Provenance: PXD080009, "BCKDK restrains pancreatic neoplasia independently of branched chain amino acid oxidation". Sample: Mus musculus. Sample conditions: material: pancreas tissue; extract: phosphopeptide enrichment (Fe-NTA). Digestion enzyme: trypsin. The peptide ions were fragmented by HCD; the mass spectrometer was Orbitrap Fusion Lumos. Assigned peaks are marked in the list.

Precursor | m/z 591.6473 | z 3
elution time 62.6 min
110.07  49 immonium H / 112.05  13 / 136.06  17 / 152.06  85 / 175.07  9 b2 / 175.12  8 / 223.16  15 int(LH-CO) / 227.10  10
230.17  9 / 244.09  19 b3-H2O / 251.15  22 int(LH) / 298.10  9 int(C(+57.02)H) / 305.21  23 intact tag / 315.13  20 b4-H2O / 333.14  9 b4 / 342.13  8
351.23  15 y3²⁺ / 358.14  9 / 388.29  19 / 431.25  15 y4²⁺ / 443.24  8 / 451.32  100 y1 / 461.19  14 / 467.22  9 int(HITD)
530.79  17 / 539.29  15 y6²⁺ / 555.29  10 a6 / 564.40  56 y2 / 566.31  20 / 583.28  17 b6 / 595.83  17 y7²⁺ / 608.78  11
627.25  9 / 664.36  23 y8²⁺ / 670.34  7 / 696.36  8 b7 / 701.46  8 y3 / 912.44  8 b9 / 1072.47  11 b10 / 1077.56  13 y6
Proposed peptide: SSSALHITDC(+57.02)HLK(+304.21)
ID confidence: high
Modifications: carbamidomethylation on C10 and a TMTpro tag on K13 | Elemental formula: C69[13C]7H126N20[15N]2O24S | Calculated mass: 1771.9212 Da | Precursor error: -0.6 ppm | Matched intensity: 65% | Neutral mass: 1771.920 Da | Order not fixed by the main ion series: S3-A4, T8-D9